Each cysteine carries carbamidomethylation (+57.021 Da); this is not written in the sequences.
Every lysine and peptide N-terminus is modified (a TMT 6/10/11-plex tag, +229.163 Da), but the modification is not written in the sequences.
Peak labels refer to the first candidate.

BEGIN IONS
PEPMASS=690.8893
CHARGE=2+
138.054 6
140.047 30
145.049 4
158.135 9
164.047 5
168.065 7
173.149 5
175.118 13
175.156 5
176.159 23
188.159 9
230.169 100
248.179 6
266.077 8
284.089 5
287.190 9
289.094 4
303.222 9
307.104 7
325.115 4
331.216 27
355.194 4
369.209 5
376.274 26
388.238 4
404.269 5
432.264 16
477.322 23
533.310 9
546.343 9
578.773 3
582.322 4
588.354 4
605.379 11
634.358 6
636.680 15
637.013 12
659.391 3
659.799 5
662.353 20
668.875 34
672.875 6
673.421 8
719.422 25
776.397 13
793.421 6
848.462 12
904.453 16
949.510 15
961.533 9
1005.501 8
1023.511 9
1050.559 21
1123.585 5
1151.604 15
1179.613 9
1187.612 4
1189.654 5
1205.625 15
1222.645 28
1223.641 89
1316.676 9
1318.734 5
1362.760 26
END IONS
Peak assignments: [(230.169, "cleaved tag"), (331.216, "b1"), (376.274, "y1"), (719.422, "y4"), (477.322, "y2"), (1050.559, "y7"), (662.353, "b4"), (432.264, "b2"), (904.453, "b6"), (949.510, "y6"), (776.397, "b5"), (848.462, "y5"), (605.379, "y3"), (303.222, "a1"), (533.310, "b3"), (1005.501, "b7"), (634.358, "a4"), (404.269, "a2"), (588.354, "y3-NH3")]
Peptide candidates:
1. TTTENQTK, 99%
PTMs: only the fixed ones
Molecular formula: C52[13C]8H103N13[15N]2O21
Theoretical neutral mass: 1379.7662 Da
Error: -1.6 ppm
Backbone bonds with an ion: 7 of 7
Organism: Nematostella vectensis
Observed mass: 1379.764 Da
Residues the ladder does not order: none

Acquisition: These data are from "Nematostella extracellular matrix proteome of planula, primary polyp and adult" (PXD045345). The sample is from Nematostella vectensis. Cleavage enzyme: trypsin. Instrument | Q Exactive.